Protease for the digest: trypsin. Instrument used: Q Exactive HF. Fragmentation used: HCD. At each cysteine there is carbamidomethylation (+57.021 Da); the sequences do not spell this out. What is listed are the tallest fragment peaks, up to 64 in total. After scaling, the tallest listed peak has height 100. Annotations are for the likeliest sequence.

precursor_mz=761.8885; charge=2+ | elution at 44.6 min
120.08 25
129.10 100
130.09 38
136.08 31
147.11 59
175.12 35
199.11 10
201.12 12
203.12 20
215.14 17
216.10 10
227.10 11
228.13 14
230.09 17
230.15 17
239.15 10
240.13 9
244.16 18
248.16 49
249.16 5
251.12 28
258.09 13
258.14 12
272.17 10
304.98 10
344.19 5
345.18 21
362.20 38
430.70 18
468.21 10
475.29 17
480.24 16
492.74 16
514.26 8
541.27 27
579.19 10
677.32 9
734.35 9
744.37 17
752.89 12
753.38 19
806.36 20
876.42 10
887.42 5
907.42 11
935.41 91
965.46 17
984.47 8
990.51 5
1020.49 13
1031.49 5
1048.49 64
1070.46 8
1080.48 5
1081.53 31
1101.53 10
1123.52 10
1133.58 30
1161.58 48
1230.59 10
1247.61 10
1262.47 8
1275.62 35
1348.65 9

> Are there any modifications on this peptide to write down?
Nope.

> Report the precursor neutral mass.
M = (m/z − 1.00728) × 2 = 1521.762 Da.

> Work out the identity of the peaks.
m/z 129.10: y1-H2O+
m/z 130.09: y1-NH3+
m/z 136.08: immonium Y
m/z 147.11: y1+
m/z 216.10: internal-NT
m/z 228.13: internal-LN
m/z 230.15: y2-H2O+
m/z 239.15: b2-NH3+
m/z 248.16: y2+
m/z 344.19: y3-H2O+
m/z 345.18: y3-NH3+
m/z 362.20: y3+
m/z 468.21: b7++
m/z 475.29: y4+
m/z 514.26: b4+
m/z 677.32: b5+
m/z 752.89: precursor-H2O++
m/z 753.38: precursor-NH3++
m/z 806.36: b6+
m/z 907.42: a7+
m/z 935.41: b7+
m/z 1020.49: a8+
m/z 1048.49: b8+
m/z 1133.58: a9+
m/z 1161.58: b9+
m/z 1275.62: b10+

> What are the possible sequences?
VREEYEEILNTK, near certain, 99%

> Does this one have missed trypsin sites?
Missed cleavages: 1; C-terminal to R2.

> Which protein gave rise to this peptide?
Akirin-2 (Akirin2, B1AXD8), residues 161 to 172.

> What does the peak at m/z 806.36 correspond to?
mz=806.36; ion=b6+; description=the first 6 residues (VREEYE), charge 1+

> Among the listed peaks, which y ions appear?
y1, y2, y3 and y4.